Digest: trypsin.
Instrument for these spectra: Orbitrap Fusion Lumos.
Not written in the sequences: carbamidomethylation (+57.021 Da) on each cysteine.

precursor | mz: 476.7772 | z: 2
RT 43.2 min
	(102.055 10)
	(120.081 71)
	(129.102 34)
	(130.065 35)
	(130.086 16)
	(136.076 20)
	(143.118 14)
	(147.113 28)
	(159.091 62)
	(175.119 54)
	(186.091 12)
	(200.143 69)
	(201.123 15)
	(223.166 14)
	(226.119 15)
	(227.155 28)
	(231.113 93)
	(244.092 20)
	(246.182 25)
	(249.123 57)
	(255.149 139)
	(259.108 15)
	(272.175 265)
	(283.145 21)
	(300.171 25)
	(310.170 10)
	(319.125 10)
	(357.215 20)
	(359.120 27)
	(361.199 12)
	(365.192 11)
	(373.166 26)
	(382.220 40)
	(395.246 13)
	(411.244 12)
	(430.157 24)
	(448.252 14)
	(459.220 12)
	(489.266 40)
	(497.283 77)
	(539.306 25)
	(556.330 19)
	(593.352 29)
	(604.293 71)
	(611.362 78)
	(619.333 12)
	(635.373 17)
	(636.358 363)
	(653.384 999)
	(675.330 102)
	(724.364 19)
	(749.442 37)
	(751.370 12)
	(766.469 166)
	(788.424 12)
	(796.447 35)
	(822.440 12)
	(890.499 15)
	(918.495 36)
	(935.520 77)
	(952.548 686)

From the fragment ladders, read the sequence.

The precursor appears at m/z 476.7772 with charge 2+; its neutral mass is 951.540 Da.

y series, read from the C-terminus, beginning at water plus a proton (19.018):
y1 175.119: +156.101 = R
y2 272.175: +97.056 = P
y4 556.330: +284.155 = a gap that fits Q + R (order open)
y5 653.384: +97.054 = P
y6 766.469: +113.085 = L/I
Step from the final y ion to the whole peptide (MH+): 186.08 = W

Combined: WLP(284.155 Da)PR. These steps give only the mass of each gap. L is written for L/I.

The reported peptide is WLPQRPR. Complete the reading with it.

- QR: calculated 284.160, observed 284.155
Calculated mass 951.540 Da; observed 951.540 Da.

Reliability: high
Explained peaks:
y1 175.119
y2 272.175
y4 556.330
y5 653.384
y6 766.469
b2 300.171
y3-NH3 411.244
y4-NH3 539.306
y5-NH3 636.358
y6-NH3 749.442
precursor 952.548
int PQ 226.119
int PQR 382.220
imm(W) 159.091